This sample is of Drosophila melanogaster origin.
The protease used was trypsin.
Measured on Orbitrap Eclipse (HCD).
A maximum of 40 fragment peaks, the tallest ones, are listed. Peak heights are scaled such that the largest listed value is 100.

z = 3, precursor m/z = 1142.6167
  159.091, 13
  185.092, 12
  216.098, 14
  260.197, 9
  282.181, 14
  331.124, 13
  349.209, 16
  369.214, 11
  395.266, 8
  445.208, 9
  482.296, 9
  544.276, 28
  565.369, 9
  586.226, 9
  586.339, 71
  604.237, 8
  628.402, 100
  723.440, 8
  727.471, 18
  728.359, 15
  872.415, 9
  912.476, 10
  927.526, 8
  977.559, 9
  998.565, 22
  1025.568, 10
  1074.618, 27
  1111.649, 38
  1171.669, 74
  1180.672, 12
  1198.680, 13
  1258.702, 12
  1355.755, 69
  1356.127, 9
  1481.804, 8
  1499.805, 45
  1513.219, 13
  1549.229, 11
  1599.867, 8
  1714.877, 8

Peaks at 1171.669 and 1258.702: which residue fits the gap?
Measured gap 87.033 versus residue mass 87.032: a match to serine (S).

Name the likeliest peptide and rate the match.
APLIGLGTFGAISWNTDLVGSPSPPSYVPSALLK, probability 99%

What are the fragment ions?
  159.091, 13 imm. W
  185.092, 12 int. SP
  216.098, 14 int. NT
  260.197, 9 y2
  282.181, 14 b3
  331.124, 13 int. NTD
  349.209, 16 none
  369.214, 11 int. PSAL
  395.266, 8 b4
  445.208, 9 int. PPSY
  482.296, 9 int. PSALL
  544.276, 28 int. PPSYV
  565.369, 9 b6
  586.226, 9 none
  586.339, 71 y11^2+
  604.237, 8 none
  628.402, 100 y6
  723.440, 8 b8
  727.471, 18 y7
  728.359, 15 none
  872.415, 9 none
  912.476, 10 none
  927.526, 8 b10
  977.559, 9 y9
  998.565, 22 b11
  1025.568, 10 none
  1074.618, 27 y10
  1111.649, 38 b12
  1171.669, 74 y11
  1180.672, 12 b13-H2O
  1198.680, 13 b13
  1258.702, 12 y12
  1355.755, 69 y13
  1356.127, 9 none
  1481.804, 8 none
  1499.805, 45 y15
  1513.219, 13 none
  1549.229, 11 none
  1599.867, 8 none
  1714.877, 8 b17

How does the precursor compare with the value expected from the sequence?
The theoretical value, m/z 1142.6167, yields a relative error of 0.0 ppm.

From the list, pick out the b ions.
b3, b4, b6, b8, b10, b11, b12, b13 and b17.

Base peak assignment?
The annotation at m/z 628.402 is y6, which stands for the last 6 residues (PSALLK), charge 1+.

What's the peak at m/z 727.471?
That's y7 at m/z 727.471, in other words the last 7 residues (VPSALLK), charge 1+.